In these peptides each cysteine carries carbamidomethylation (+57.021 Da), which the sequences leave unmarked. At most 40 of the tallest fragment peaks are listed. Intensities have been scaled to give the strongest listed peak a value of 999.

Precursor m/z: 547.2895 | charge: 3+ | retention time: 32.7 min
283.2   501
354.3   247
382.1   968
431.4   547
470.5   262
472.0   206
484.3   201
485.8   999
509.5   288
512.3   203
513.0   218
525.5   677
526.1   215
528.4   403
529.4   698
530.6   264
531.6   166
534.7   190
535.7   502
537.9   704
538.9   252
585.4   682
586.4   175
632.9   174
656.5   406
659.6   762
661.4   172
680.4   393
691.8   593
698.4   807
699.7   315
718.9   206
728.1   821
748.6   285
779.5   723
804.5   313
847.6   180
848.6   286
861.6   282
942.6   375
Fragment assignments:
484.3,y4
585.4,y5 +T
698.4,y6 +L
861.6,y7 +Y
431.4,y7²⁺
659.6,y11²⁺
728.1,y12²⁺ +H
485.8,y12³⁺
509.5,y13³⁺ +A
680.4,b6
779.5,b7 +V
942.6,b8 +Y
528.4,b9²⁺ +L
472.0,b8²⁺ or y8-H2O²⁺
586.4,y5 13C
Candidate: NAHPLFVYLTEHAK (0.99)
Calculated monoisotopic mass: 1638.8518 Da
Error: -3.1 ppm
Cleavages seen: 8 of 13
From protein: Glutathione peroxidase homolog BsaA (bsaA, P52035)
Position in protein: 101-114
Taxon: Bacillus subtilis
Measured neutral mass: 1638.847 Da

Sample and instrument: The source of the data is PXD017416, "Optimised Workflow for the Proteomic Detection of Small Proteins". The sample is from Bacillus subtilis subsp. subtilis str. 168. Conditions of this sample: strain: 168 trp+; material: cells (intracellular proteins); extract: Lys-C digest; method: LTQ Orbitrap Elite, CID. Fragmentation technique: CID. The fragment scans are low resolution (about ±0.5 m/z).